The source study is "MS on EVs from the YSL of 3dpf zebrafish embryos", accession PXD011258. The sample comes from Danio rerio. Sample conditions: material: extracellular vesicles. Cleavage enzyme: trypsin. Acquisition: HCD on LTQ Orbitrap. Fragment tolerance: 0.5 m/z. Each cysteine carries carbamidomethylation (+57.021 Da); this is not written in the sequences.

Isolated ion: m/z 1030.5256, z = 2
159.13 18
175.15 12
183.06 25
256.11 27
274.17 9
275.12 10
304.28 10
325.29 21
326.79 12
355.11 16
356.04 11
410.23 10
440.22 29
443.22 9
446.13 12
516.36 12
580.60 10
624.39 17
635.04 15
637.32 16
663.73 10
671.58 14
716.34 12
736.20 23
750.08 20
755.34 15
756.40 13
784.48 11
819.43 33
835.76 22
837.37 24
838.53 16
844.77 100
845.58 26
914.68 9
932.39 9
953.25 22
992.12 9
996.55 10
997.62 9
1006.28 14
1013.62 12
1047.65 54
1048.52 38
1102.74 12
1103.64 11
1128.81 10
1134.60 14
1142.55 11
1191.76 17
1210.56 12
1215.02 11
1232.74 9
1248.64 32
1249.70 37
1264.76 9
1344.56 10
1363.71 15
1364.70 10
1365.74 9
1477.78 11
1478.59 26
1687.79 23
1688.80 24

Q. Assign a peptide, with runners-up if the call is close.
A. WSVPLNDGGSPITGYIVER, probability 99%

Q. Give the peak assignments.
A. 175.15 y1 | 304.28 y2 | 516.36 y4 | 736.20 y6 | 837.37 y7 | 1047.65 y9 | 1134.60 y10 | 1191.76 y11 | 1248.64 y12 | 1363.71 y13 | 1477.78 y14 | 1687.79 y16 | 844.77 y16²⁺ | 274.17 b2 | 1013.62 b10 | 819.43 y7-H2O | 932.39 y8-H2O | 256.11 b2-H2O | 355.11 b3-H2O | 996.55 b10-NH3 | 784.48 a7 | 838.53 y7 13C | 1048.52 y9 13C | 1364.70 y13 13C | 1688.80 y16 13C

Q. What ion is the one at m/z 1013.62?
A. For m/z 1013.62, the assignment is b10: the first 10 residues (WSVPLNDGGS), charge 1+.

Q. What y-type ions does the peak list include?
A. y1, y2, y4, y6, y7, y9, y10, y11, y12, y13, y14 and y16.

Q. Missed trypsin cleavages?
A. No missed cleavages.

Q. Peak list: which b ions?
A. b2 and b10.